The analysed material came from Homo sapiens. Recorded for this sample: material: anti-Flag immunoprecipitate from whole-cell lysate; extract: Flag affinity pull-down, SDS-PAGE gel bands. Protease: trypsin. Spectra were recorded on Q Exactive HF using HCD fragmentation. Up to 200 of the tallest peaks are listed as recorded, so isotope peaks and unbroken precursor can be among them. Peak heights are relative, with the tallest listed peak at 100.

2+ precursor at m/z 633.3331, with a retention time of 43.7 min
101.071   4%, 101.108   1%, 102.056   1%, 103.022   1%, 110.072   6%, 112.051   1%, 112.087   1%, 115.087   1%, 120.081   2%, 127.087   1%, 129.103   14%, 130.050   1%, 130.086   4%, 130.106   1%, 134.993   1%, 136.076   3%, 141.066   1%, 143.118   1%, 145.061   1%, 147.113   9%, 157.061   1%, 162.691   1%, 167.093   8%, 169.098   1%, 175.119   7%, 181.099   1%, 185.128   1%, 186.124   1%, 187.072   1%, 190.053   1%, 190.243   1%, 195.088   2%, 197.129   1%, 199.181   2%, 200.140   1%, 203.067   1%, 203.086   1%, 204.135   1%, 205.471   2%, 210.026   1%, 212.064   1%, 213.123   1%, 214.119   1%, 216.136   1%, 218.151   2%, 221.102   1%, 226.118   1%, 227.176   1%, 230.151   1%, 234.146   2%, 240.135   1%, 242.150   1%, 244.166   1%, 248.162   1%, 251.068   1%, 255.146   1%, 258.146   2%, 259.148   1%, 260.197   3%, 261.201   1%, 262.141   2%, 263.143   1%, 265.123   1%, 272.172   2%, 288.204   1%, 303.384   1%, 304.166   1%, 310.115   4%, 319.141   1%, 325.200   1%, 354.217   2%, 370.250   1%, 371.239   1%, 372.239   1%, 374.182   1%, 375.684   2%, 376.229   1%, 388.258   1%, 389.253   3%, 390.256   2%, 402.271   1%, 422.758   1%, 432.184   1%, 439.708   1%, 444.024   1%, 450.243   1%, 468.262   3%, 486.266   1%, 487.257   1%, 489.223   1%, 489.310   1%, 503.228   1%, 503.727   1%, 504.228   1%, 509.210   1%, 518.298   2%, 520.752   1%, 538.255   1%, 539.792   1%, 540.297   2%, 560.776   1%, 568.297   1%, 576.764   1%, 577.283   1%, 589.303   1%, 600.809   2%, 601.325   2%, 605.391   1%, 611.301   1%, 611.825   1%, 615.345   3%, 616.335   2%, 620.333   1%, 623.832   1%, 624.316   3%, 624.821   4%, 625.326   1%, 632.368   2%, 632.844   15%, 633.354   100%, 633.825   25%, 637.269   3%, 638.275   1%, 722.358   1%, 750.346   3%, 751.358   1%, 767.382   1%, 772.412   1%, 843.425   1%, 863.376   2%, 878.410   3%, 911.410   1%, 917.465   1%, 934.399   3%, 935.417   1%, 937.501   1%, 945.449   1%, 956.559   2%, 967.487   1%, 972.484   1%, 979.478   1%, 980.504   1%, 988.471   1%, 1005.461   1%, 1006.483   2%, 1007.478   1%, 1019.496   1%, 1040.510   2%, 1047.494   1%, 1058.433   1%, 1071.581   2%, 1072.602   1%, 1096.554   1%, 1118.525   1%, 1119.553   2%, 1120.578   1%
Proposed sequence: H[Carbamidomethyl]DAQQLQQLK 80% / [Carbamidomethyl]-HDAQQLQQLK 5%
The fragments leave the site open.
From protein: Retinitis pigmentosa 9 protein (RP9, Q8TA86) | Protein positions: 37-46 | Protein's organism: Homo sapiens | Measured neutral mass: 1264.652 Da
Annotated peaks (top candidate): 129.103 is y1-H2O; 147.113 is y1; 167.093 is a1; 110.072 is immonium H; 101.071 is immonium Q; 310.115 is b2; 624.821 is precursor-NH3++; 130.086 is y1-NH3; 878.410 is b7; 637.269 is b5; 260.197 is y2; 750.346 is b6; 1071.581 is y9; 1006.483 is b8; 956.559 is y8; 1119.553 is b9; 375.684 is b6++; 388.258 is y3; 625.326 is precursor-NH3++ isotope; 509.210 is b4; 130.106 is y1-H2O isotope; 638.275 is b5 isotope; 319.141 is b5++; 439.708 is b7++; 101.108 is immonium K; 1007.478 is b8 isotope; 722.358 is a6; 261.201 is y2 isotope; 988.471 is b8-H2O